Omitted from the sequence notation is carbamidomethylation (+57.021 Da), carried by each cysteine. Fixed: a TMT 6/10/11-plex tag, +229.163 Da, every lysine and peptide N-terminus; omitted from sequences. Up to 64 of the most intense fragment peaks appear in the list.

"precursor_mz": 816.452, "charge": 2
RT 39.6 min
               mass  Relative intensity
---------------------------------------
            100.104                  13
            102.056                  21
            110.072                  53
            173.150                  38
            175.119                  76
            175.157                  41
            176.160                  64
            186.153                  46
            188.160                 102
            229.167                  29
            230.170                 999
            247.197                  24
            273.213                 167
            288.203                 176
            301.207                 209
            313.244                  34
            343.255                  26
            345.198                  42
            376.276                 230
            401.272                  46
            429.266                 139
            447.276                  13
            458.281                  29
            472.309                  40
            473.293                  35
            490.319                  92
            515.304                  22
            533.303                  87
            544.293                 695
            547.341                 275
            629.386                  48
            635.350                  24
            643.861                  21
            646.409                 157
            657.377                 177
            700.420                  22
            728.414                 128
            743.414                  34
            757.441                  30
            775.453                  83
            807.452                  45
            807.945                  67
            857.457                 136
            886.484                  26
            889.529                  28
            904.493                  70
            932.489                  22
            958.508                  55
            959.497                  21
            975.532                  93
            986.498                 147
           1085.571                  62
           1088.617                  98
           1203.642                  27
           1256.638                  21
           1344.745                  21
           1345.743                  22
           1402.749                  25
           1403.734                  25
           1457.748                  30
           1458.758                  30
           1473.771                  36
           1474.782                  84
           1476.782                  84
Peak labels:
376.276  y1
490.319  y2
547.341  y3
646.409  y4
775.453  y5
904.493  y6
975.532  y7
1088.617  y8
1203.642  y9
301.207  b1
429.266  b2
544.293  b3
657.377  b4
728.414  b5
857.457  b6
986.498  b7
1085.571  b8
1256.638  b10
472.309  y2-18
473.293  y2-17
629.386  y4-17
757.441  y5-18
886.484  y6-18
958.508  y7-17
273.213  a1
401.272  a2
700.420  a5
807.452  p-18(2+)
807.945  p-17(2+)
102.056  imm E
230.170  tag ion
ID: AQDLAEEVGNK (high, 99%)
Mods: only the fixed ones; Calculated monoisotopic mass: 1630.8932 Da; Intensity explained: 76%; Backbone bonds with an ion: 10 of 10; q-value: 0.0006; Species: Mus musculus; Residues whose order the peaks leave open: none

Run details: Species: Mus musculus. The peptides come from proteins digested with trypsin. Acquisition details: instrument Q Exactive, fragmentation HCD.